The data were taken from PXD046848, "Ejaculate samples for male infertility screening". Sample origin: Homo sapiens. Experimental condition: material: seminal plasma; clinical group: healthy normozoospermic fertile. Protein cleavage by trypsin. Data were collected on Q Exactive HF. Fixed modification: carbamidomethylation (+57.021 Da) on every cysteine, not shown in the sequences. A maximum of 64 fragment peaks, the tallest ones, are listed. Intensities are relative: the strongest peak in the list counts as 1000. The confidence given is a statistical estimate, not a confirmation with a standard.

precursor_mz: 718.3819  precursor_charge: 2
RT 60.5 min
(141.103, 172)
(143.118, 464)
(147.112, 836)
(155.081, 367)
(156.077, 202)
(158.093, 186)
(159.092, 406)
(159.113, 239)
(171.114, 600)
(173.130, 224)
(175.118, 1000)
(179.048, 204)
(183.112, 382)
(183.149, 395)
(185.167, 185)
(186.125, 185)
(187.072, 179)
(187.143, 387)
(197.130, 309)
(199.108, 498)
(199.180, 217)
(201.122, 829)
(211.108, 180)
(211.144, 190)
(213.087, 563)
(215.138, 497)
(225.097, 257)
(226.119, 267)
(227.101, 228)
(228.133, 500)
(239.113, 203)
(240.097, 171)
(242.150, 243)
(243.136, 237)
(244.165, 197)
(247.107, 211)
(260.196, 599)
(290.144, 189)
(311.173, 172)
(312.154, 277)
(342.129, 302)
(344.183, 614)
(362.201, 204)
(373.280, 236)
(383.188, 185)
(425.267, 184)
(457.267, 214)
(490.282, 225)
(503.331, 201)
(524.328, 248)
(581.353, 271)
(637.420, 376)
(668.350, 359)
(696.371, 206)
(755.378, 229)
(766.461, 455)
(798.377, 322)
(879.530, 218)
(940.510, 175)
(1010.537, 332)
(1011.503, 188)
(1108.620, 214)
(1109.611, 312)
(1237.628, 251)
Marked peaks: 175.118: y1+ +R | 425.267: y3+ +LH | 524.328: y4+ +V | 637.420: y5+ +I | 766.461: y6+ +E | 879.530: y7+ +L | 1108.620: y9+ +DN | 199.108: b2+ +TP | 1011.503: b9+ | 158.093: y1-NH3+ | 171.114: a2+ | 342.129: int(PED)
Hits:
1. TPEDNLEIVLHR, high
Molecular formula: C62H102N18O21
Precursor mass error: +1.8 ppm
Bond coverage: 8 of 11
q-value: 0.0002
Protein: Glycodelin (PAEP, P09466)
Residues: 67-78
Observed mass: 1434.749 Da
Termini: one end was not made by the enzyme
Residues the ladder does not order: T1-P2, D4-N5, L10-H11